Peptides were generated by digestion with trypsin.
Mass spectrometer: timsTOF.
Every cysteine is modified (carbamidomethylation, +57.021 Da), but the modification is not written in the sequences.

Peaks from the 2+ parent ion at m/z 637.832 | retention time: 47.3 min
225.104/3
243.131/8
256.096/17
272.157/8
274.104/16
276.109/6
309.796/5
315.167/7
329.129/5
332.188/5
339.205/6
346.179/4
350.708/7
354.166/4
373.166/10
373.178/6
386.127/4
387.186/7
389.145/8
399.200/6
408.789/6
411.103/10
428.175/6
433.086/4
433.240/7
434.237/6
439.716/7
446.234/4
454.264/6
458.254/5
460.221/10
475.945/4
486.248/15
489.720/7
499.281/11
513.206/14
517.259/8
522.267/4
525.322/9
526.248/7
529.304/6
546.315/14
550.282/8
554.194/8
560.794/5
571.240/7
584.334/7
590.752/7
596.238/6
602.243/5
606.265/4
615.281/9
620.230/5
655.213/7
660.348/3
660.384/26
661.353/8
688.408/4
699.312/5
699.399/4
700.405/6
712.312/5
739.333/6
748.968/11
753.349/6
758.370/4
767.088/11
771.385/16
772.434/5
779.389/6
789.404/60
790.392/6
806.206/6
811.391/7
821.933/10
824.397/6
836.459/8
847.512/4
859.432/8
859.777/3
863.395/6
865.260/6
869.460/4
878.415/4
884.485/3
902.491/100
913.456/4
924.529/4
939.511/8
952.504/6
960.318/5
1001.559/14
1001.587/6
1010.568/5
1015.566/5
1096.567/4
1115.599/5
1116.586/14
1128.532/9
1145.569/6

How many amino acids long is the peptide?
12 residues in total.

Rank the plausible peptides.
ASDVLENLTQGK - secure

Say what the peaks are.
y8 (902.491), y7 (789.404), b3-H2O (256.096), b3 (274.104), y7-H2O (771.385), b5 (486.248), y9 (1001.559), y5 (546.315), y10 (1116.586), b4 (373.166), b11 (1128.532), y10-NH3²⁺ (550.282), y3-NH3 (315.167), y4 (433.240), b8-H2O (824.397), y5-NH3 (529.304), a5 (458.254), b7-NH3 (712.312), y3 (332.188), y8-H2O (884.485)

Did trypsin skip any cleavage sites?
The peptide contains none.

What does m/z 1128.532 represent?
The annotation at m/z 1128.532 is b11, which stands for the first 11 residues (ASDVLENLTQG), charge 1+.

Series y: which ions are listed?
y3, y4, y5, y7, y8, y9 and y10.

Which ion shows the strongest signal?
The peak at m/z 902.491 is assigned to y8, which represents the last 8 residues (LENLTQGK), charge 1+.